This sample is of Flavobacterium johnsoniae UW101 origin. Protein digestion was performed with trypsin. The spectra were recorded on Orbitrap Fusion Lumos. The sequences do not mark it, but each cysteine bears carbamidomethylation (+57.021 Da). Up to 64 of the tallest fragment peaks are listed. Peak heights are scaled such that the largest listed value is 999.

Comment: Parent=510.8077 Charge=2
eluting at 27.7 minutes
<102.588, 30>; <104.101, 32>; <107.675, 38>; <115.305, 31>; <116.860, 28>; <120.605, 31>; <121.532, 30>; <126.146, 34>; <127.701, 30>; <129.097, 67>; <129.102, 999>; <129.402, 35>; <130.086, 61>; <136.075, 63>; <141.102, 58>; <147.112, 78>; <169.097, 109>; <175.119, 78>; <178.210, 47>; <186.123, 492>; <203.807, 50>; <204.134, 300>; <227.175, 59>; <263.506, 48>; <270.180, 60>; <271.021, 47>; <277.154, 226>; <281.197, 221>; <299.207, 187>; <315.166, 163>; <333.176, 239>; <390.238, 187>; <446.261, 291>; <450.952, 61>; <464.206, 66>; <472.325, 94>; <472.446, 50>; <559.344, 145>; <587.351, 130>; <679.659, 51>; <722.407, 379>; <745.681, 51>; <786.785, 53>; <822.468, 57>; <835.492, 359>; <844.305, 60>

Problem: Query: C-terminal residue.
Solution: K, lysine.

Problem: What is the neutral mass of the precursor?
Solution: With 1.00728 as the proton mass, (m/z − 1.00728) × 2 = 1019.601 Da.

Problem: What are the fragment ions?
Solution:
| m/z | ion |
|---|---|
| 147.112 | y1 |
| 204.134 | y2 |
| 333.176 | y3 |
| 446.261 | y4 |
| 559.344 | y5 |
| 722.407 | y6 |
| 835.492 | y7 |
| 186.123 | b2 |
| 299.207 | b3 |
| 129.102 | y1-H2O |
| 130.086 | y1-NH3 |
| 315.166 | y3-H2O |
| 169.097 | b2-NH3 |
| 281.197 | b3-H2O |
| 227.175 | II internal |
| 277.154 | LY internal |
| 390.238 | LYI internal |
| 136.075 | imm(Y) |

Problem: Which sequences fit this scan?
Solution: GKLYIIEGK (prob. 0.99)

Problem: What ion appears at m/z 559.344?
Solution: For m/z 559.344, the assignment is y5: the last 5 residues (IIEGK), charge 1+.

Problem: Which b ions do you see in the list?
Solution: b2 and b3.

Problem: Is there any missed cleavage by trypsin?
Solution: After K2; 1 in total.

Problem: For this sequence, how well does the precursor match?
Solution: Compared with the calculated m/z (510.8080), the error amounts to -0.7 ppm.